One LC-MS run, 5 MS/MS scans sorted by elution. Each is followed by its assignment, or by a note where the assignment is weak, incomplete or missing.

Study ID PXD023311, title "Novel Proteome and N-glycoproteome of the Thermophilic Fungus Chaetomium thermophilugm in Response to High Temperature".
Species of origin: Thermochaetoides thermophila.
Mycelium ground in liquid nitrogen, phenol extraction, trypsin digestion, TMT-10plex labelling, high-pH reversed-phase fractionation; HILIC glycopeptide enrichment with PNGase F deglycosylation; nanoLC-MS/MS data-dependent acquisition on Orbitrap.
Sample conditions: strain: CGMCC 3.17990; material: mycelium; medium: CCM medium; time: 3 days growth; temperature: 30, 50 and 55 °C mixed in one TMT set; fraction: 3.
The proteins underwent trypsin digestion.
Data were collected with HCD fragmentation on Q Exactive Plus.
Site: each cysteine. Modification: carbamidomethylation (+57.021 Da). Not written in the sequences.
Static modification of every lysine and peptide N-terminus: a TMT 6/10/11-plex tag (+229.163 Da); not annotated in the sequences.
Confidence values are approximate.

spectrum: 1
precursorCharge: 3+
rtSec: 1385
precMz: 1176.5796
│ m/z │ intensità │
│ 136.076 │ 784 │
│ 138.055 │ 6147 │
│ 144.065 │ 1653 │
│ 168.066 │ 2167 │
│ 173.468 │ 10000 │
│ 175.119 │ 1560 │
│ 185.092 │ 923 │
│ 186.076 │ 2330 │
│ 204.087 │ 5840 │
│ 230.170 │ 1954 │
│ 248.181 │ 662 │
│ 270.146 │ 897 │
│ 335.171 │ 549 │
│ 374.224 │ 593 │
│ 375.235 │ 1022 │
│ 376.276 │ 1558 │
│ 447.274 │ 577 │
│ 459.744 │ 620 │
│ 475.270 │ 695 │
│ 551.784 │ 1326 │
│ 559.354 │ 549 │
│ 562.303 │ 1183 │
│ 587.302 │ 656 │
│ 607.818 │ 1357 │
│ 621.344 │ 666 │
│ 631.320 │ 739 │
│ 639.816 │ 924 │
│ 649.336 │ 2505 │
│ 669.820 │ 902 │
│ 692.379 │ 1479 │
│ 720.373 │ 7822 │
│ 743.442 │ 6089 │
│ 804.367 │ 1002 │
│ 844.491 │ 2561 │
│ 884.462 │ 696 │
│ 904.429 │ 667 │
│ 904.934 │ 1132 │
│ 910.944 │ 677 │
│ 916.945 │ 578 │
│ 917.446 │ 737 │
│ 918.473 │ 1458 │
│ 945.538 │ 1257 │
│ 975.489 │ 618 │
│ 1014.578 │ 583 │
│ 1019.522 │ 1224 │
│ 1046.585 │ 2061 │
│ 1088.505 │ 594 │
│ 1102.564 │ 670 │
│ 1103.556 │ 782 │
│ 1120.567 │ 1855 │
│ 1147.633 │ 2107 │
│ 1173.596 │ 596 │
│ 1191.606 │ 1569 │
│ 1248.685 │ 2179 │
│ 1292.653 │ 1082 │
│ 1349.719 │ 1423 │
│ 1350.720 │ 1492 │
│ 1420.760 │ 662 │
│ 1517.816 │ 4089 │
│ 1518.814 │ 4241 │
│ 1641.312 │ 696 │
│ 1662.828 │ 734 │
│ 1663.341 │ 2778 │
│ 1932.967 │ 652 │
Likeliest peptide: GSTSSAPTTTATGSENQPATTTTTTPSLASLR and O-linked sugar of composition HexNAc1 (+203.079 Da), position not fixed by the fragments (very likely, 90%)
Peak annotations: HexNAc fragment oxonium (138.055); HexNAc fragment oxonium (144.065); HexNAc-2H2O oxonium (168.066); y1 (175.119); int. PS (185.092); HexNAc-H2O oxonium (186.076); HexNAc oxonium (204.087); tag ion (230.170); int. APT (270.146); b2 (374.224); y3 (375.235); a3 (447.274); b3 (475.270); y5 (559.354); b4 (562.303); a5 (621.344); b5-H2O (631.320); b5 (649.336); a6 (692.379); b6 (720.373); y7 (743.442); y8 (844.491); b8 (918.473); y9 (945.538); b9 (1019.522); y10 (1046.585); b10-H2O (1102.564); b10 (1120.567); y11 (1147.633); b11-H2O (1173.596); b11 (1191.606); y12 (1248.685); b12 (1292.653); y13 (1349.719); y13 isotope (1350.720); y14 (1420.760); y15 (1517.816); y15 isotope (1518.814); Y0++ (1662.828); Y0++ isotope (1663.341)

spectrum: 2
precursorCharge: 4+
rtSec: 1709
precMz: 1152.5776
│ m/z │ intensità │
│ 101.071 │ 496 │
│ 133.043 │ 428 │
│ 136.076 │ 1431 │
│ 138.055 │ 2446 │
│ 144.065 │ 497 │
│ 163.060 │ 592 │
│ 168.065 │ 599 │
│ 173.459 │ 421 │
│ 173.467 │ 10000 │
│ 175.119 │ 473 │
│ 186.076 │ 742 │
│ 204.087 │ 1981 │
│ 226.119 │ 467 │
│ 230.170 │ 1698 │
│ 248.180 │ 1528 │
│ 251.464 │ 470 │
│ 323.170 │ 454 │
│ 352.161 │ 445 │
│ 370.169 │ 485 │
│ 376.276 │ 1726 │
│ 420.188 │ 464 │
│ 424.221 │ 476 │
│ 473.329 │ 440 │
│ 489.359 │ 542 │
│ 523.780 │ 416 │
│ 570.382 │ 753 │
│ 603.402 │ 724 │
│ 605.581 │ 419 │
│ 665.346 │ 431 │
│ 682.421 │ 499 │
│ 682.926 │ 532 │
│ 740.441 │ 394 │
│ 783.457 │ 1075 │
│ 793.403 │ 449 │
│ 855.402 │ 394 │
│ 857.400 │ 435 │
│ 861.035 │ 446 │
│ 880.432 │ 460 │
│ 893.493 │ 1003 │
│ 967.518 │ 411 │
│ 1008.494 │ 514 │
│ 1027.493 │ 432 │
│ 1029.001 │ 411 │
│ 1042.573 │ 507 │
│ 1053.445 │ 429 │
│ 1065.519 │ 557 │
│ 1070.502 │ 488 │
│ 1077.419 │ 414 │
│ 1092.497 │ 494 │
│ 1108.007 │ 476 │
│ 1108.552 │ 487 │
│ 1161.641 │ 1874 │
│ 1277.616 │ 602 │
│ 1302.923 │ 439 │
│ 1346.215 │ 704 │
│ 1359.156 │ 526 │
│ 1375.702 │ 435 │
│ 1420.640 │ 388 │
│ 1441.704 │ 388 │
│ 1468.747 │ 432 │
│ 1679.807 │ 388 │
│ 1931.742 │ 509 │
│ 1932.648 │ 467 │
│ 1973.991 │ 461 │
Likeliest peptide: unassigned

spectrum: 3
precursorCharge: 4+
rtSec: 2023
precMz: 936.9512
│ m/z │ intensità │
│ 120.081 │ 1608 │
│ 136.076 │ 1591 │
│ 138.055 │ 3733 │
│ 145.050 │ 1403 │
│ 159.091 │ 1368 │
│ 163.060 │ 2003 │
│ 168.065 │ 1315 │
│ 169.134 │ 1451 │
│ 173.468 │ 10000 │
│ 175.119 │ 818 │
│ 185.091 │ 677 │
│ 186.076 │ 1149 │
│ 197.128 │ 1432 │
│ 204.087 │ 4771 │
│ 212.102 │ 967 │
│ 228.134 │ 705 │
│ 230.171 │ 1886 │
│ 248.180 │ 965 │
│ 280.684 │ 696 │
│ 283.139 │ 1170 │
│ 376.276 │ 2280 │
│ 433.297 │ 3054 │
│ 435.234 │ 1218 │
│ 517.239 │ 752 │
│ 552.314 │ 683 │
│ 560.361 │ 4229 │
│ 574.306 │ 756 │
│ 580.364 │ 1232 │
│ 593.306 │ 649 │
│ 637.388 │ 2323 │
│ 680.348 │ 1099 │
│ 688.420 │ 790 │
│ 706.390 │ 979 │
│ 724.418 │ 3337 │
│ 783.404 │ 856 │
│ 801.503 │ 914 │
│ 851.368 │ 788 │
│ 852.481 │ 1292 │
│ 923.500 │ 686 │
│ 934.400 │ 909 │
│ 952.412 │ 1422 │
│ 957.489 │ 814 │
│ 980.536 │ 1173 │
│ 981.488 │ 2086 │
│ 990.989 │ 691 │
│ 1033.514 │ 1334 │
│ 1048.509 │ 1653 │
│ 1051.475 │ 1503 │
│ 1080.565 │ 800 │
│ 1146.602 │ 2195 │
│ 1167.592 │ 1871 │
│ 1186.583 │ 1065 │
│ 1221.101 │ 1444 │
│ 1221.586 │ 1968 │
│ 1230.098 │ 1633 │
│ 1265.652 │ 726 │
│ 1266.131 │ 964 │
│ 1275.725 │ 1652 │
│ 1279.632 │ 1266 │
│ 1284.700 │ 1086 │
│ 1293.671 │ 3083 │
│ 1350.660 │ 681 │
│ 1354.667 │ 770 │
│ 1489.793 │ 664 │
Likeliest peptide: unidentified

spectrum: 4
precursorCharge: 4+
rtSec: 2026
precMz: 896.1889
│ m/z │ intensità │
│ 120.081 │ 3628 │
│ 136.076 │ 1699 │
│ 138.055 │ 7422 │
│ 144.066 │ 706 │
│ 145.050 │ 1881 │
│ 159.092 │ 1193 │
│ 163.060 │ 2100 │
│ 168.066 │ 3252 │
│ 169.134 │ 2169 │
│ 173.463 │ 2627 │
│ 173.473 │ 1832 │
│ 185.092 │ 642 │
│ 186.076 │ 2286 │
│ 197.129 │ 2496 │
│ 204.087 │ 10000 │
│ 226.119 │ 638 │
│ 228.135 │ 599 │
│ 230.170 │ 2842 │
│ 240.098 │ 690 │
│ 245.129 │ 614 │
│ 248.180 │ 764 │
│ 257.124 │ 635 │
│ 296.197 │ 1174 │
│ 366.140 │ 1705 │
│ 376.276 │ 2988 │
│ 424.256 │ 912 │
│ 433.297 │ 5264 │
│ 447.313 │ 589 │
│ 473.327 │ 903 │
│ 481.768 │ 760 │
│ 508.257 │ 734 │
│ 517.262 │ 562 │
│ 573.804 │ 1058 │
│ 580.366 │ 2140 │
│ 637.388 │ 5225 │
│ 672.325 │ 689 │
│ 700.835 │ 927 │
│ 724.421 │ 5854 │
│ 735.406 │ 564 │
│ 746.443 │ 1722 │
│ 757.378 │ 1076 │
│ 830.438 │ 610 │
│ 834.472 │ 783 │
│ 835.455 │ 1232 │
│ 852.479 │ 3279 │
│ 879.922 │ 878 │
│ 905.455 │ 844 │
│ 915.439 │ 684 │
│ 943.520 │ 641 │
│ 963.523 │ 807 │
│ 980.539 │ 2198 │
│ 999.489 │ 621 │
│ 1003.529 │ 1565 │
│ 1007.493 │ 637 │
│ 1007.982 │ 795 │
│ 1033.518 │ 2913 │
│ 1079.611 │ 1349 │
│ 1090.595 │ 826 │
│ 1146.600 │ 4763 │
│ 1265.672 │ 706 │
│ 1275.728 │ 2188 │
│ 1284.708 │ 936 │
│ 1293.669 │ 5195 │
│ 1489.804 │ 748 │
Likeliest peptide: no confident match

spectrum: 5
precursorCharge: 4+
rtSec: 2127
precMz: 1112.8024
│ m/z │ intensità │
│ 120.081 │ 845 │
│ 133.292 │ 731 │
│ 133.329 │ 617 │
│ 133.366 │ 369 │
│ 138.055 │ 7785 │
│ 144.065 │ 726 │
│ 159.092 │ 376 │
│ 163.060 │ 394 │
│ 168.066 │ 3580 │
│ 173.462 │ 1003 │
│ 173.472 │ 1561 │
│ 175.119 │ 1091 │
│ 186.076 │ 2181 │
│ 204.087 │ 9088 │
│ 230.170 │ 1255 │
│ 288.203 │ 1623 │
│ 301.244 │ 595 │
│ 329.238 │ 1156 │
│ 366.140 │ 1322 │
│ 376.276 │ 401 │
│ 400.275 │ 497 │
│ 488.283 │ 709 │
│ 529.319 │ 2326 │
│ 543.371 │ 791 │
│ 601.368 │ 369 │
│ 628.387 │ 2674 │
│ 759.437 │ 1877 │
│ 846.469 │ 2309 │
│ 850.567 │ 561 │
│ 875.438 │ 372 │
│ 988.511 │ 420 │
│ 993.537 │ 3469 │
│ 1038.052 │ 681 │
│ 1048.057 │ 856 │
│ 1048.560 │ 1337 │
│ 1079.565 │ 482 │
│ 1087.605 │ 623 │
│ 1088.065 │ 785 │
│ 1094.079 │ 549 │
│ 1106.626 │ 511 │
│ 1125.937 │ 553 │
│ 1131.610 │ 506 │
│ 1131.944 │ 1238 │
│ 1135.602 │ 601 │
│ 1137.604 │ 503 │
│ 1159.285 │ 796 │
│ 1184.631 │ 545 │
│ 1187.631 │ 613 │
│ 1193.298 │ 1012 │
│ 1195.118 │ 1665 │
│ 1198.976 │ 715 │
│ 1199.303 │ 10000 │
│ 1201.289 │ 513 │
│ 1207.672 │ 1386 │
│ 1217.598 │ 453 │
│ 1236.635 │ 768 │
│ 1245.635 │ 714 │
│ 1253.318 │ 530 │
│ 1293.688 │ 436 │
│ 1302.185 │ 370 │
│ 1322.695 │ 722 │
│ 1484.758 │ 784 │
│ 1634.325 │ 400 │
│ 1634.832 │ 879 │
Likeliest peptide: VAEVPSFQWLDRN[Glycan:HexNAc2Hex4]VTVDTLFSGTLAEIR isolated at M+1 (very likely, 90%)
Protein: Glucanase (CTHT_0050750, G0SD43)
Peak annotations: imm(F) (120.081); HexNAc fragment oxonium (138.055); HexNAc fragment oxonium (144.065); imm(W) (159.092); HexNAc-2H2O oxonium (168.066); y1 (175.119); HexNAc-H2O oxonium (186.076); HexNAc oxonium (204.087); tag ion (230.170); y2 (288.203); a1 (301.244); b1 (329.238); HexHexNAc oxonium (366.140); b2 (400.275); y4 (488.283); b3 (529.319); y5 (601.368); b4 (628.387); y7 (759.437); y8 (846.469); y9 (993.537); b8 (1087.605); y10 (1106.626); Y0+++ (1131.610); Y0+++ isotope (1131.944); Y1+++ (1199.303); y11 (1207.672); y12 (1322.695); b11-NH3 (1484.758)